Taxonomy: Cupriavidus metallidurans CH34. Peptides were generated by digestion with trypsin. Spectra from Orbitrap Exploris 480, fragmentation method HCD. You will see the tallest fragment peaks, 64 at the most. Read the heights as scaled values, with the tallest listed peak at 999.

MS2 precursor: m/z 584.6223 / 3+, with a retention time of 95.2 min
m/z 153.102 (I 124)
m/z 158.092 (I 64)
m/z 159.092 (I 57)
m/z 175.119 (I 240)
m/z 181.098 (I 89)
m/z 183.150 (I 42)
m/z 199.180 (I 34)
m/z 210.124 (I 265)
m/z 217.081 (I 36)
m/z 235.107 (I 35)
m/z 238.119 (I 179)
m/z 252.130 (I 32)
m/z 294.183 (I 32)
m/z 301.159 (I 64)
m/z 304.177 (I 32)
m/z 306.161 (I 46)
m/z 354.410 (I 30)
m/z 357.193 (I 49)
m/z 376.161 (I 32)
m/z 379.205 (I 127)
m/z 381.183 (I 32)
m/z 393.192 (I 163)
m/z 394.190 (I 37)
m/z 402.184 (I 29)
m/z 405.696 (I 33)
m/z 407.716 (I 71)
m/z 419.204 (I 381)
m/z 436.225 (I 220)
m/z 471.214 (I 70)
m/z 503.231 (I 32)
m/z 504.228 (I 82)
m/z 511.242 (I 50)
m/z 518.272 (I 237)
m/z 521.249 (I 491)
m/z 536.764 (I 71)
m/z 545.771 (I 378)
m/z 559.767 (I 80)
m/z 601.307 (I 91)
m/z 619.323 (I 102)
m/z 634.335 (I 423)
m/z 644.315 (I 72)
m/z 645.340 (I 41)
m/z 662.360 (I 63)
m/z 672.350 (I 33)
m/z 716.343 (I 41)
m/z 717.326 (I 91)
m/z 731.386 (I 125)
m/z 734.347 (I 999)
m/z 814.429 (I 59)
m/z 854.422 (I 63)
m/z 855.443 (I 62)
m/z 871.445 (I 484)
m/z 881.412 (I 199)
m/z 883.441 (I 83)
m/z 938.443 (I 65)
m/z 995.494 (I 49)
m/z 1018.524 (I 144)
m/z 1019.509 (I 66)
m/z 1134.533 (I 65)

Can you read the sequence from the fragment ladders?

From precursor m/z 584.6223 and charge 3+, the neutral mass comes to 1750.845 Da.

From the C-terminus, the y series, with water plus one proton (19.018) as its origin:
y1 175.119: +156.101 = R
y2 306.161: +131.042 = M
y3 393.192: +87.031 = S
y4 521.249: +128.057 = Q
y5 634.335: +113.086 = L/I
y6 731.386: +97.051 = P
y7 814.429: +83.043 = T(-18.01)
y8 871.445: +57.016 = G
What remains between the final y ion and the whole peptide (MH+)? 880.41 = residues not identified by this step

b ladder from the N-terminus, baseline proton = 1.007:
b2 304.177: +303.170 = possibly F + R (order not shown)
b3 419.204: +115.027 = D
b4 518.272: +99.068 = V
b5 619.323: +101.051 = T
b6 734.347: +115.024 = D
b7 881.412: +147.065 = F
b8 938.443: +57.031 = G

That gives (303.170 Da)DVTDFGT[-18.0106]PLQSMR; these steps do not settle the rest. Read L as L or I.

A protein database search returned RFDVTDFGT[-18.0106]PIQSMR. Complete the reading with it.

303.170 Da is RF, whose residues add up to 303.170.
Whole peptide: calculated 1750.846 Da, measured 1750.845.

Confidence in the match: 0.90
Assigned peaks: 153.102 (T[-18.0106]P-CO internal), 158.092 (y1-NH3), 175.119 (y1), 181.098 (T[-18.0106]P internal), 217.081 (TD internal), 238.119 (GT[-18.0106]P internal), 294.183 (T[-18.0106]PI internal), 301.159 (b5-H2O 2+), 304.177 (b2), 306.161 (y2), 357.193 (y6-H2O 2+), 376.161 (y3-NH3), 393.192 (y3), 407.716 (y7 2+), 419.204 (b3), 436.225 (y8 2+), 504.228 (y4-NH3), 511.242 (b9 2+), 518.272 (b4), 521.249 (y4), 559.767 (b10 2+), 601.307 (b5-H2O), 619.323 (b5), 634.335 (y5), 716.343 (b6-H2O), 717.326 (b6-NH3), 731.386 (y6), 734.347 (b6), 814.429 (y7), 854.422 (y8-NH3), 871.445 (y8), 881.412 (b7), 938.443 (b8)